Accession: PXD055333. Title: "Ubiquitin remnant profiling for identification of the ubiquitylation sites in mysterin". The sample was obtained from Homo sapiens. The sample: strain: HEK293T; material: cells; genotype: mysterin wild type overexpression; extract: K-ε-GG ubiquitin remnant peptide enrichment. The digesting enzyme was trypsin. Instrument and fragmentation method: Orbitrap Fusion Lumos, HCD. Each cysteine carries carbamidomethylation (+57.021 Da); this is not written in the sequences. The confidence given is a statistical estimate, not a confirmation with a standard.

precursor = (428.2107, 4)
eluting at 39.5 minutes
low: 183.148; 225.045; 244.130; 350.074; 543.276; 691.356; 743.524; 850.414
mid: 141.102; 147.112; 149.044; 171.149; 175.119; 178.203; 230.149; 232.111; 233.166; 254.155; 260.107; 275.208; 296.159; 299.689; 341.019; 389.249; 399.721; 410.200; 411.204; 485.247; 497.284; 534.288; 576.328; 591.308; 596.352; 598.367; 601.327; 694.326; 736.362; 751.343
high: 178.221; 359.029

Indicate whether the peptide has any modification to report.
Yes. Modification(s): a diglycine remnant of ubiquitin on K12.

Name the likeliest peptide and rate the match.
TKIEECVVCSDK[GG]K (prob. 0.95); else TKIEECVVCSDKK[GG] (prob. 0.05)
The doubt is over which residue is modified.

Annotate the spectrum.
y1+ = 147.112, y2+ = 389.249, y4+ = 591.308, y4++ = 296.159, y5+ = 751.343, y6+ = 850.414, b2+ = 230.149, b5+ = 601.327, y3-NH3++ = 244.130

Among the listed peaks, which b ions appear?
b2 and b5.

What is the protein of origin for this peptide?
E3 ubiquitin-protein ligase MIB1 (MIB1, Q86YT6), residues 861 to 873.

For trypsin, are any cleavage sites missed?
1 in total, after K2.